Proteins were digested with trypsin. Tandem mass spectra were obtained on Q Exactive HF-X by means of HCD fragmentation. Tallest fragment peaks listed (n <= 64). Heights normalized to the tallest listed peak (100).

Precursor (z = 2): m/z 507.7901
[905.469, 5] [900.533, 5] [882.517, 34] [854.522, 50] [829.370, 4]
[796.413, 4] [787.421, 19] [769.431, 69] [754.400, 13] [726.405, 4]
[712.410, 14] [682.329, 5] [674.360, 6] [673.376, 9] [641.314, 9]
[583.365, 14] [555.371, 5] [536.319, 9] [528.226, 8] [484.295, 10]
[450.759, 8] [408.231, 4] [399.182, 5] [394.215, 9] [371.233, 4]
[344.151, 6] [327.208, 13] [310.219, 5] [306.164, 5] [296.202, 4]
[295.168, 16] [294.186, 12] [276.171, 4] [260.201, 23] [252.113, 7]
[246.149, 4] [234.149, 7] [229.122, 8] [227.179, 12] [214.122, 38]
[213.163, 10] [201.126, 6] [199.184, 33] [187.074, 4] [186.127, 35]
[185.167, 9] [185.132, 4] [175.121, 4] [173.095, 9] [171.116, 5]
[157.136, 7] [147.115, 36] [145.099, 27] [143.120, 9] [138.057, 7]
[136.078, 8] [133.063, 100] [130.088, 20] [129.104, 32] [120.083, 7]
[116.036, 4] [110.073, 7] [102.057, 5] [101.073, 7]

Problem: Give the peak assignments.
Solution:
y1	133.06
y2	246.15
b4	484.30
b5	583.37
b6	712.41
b7	769.43
b8	882.52
y1-NH3	116.04
y2-NH3	229.12
a5	555.37
a8	854.52
immonium E	102.06

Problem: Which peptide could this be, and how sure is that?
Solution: DRVIVEGIN (0.98)